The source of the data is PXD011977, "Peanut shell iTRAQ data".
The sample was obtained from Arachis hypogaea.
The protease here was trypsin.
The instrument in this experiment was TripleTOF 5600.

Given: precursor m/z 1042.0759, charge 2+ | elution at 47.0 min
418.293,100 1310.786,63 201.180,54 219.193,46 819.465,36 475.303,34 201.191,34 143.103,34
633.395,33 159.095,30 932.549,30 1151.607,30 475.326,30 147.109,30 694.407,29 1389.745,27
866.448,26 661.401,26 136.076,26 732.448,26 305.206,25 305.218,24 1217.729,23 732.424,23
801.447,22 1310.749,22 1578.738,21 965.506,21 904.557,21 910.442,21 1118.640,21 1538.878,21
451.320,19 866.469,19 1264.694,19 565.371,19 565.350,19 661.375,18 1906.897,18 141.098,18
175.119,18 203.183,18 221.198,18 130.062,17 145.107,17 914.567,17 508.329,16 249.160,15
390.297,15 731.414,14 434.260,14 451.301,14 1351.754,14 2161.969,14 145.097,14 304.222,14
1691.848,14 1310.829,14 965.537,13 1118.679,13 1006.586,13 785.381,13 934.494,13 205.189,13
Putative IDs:
* [iTRAQ8plex]-LGWASLWVGDEGGK[iTRAQ8plex] | firm
PTMs: an iTRAQ 8-plex tag on the N-terminus and an iTRAQ 8-plex tag on K14
Chemical formula: C82[13C]14H147N23[15N]2O26
Calculated monoisotopic mass: 2082.1359 Da
Mass error: +0.6 ppm
Explained intensity: 36%
Marked peaks:
418.293,100(b_1) 1310.786,63(?) 201.180,54(?) 219.193,46(?) 819.465,36(b_5) 475.303,34(?) 201.191,34(?) 143.103,34(?)
633.395,33(a_3) 159.095,30(?) 932.549,30(b_6) 1151.607,30(y_8) 475.326,30(b_2) 147.109,30(?) 694.407,29(y_4) 1389.745,27(b_10)
866.448,26(y_6) 661.401,26(b_3) 136.076,26(?) 732.448,26(?) 305.206,25(?) 305.218,24(?) 1217.729,23(?) 732.424,23(b_4)
801.447,22(b_5-H2O) 1310.749,22(?) 1578.738,21(?) 965.506,21(y_7) 904.557,21(a_6) 910.442,21(?) 1118.640,21(b_7) 1538.878,21(?)
451.320,19(y_1) 866.469,19(?) 1264.694,19(y_9) 565.371,19(y_3) 565.350,19(?) 661.375,18(?) 1906.897,18(?) 141.098,18(?)
175.119,18(?) 203.183,18(?) 221.198,18(?) 130.062,17(?) 145.107,17(?) 914.567,17(?) 508.329,16(?) 249.160,15(?)
390.297,15(a_1) 731.414,14(?) 434.260,14(?) 451.301,14(?) 1351.754,14(?) 2161.969,14(?) 145.097,14(?) 304.222,14(?)
1691.848,14(?) 1310.829,14(?) 965.537,13(?) 1118.679,13(?) 1006.586,13(?) 785.381,13(?) 934.494,13(?) 205.189,13(?)